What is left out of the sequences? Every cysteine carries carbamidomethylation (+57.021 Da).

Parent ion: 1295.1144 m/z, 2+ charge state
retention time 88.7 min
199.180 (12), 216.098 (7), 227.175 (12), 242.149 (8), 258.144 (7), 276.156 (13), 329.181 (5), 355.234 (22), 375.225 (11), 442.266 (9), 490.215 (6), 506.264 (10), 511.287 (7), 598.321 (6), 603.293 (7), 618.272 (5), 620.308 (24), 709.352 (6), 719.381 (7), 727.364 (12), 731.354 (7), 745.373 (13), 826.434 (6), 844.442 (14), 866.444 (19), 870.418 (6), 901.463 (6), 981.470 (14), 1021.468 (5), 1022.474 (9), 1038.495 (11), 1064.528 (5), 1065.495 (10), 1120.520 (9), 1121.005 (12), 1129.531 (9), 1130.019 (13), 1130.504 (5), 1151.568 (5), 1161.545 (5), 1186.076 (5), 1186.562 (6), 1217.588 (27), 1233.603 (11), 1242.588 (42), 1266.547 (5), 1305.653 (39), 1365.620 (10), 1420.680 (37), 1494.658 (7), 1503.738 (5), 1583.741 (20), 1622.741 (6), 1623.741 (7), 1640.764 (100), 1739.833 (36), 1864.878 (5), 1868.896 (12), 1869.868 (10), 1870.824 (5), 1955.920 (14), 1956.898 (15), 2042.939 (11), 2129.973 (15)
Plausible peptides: unassigned
Measured neutral mass: 2588.214 Da

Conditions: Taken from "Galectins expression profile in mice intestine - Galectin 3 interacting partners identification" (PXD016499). The specimen is from Mus musculus. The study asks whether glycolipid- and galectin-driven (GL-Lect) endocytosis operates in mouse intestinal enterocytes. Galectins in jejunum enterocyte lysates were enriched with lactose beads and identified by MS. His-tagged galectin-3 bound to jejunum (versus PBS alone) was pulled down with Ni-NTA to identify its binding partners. Conditions of this sample: strain: C57BL/6; material: jejunum enterocytes. Protein digestion was performed with trypsin. Ion dissociation was performed by HCD.